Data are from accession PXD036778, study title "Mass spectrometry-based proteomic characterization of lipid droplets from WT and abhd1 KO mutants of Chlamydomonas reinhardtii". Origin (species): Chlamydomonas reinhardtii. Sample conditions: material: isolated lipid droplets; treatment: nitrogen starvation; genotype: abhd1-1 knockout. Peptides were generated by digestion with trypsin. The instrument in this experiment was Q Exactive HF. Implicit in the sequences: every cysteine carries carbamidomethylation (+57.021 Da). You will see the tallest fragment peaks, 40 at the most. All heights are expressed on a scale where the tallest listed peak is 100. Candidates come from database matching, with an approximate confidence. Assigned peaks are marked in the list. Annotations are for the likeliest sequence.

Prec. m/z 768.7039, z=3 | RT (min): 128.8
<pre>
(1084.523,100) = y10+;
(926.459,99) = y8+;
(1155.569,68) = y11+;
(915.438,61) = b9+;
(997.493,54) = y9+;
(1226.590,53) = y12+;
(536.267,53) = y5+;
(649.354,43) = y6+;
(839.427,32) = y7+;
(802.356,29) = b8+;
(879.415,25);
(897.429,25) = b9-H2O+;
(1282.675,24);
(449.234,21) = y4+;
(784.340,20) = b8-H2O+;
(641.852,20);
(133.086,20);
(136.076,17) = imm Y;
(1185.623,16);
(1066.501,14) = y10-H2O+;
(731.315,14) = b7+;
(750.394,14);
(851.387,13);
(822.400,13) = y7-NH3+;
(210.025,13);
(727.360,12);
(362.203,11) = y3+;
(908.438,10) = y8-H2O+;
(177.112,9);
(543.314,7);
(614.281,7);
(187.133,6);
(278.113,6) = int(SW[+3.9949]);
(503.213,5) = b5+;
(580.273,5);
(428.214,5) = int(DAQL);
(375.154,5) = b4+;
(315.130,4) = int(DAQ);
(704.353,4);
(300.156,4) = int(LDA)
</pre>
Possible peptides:
1) STDAQLDALYAASASW[+3.9949]LSSSQK, probability 90%
Chemical formula: C98H154N26O38 | Calculated monoisotopic mass: 2303.0917 Da | Error: -0.8 ppm | Bond coverage: 15 of 21 | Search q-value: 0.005 | From protein: Uncharacterized protein (CHLRE_09g405500v5, A0A2K3DF70) | Residues: 76-97 | Precursor neutral mass: 2303.090 Da | Order not shown by the fragments: S1-A4, L6-D7, S20-K22